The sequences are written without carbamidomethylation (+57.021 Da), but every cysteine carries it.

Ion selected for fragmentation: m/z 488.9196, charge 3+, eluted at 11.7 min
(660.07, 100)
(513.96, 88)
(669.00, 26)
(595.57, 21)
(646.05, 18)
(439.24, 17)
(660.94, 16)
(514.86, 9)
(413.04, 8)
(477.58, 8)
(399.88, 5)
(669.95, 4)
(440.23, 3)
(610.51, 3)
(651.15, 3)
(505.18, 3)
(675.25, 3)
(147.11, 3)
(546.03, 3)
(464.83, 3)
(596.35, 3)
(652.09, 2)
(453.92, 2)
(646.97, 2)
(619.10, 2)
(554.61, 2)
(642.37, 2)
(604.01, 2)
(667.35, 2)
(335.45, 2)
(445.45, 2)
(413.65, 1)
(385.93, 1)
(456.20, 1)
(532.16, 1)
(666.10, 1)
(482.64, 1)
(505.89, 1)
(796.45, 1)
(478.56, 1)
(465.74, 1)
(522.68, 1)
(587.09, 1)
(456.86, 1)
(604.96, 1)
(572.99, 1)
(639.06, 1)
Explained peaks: y1 +K 147.11 | y3 +YE 439.24 | y9+++ 413.04 | b6++ 399.88 | b8++ +LD 513.96 | b9++ +Y 595.57 | b10++ +E 660.07 | y3 iso1 440.23
Proposed peptide: VERQRELDYEK - 0.99
Mods: none | Molecular formula: C62H101N19O22 | Calculated mass: 1463.7369 Da | Mass error: +0.1 ppm | Bonds covered: 5 of 10 | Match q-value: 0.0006 | Protein's organism: Bacillus subtilis | Precursor neutral mass: 1463.737 Da | Order taken from the database: V1-E2, R3-E6, L7-D8

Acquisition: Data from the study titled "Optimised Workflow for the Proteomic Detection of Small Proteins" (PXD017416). Sample organism: Bacillus subtilis subsp. subtilis str. 168. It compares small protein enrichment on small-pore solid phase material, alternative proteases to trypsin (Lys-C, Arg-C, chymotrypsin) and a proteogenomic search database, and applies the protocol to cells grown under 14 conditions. Experimental condition: strain: 168 trp+; material: cells (intracellular proteins); extract: Lys-C digest; method: LTQ Orbitrap Elite, CID. Digestion was done with trypsin. Frag. method: CID. Fragment m/z values are accurate only to about 0.5.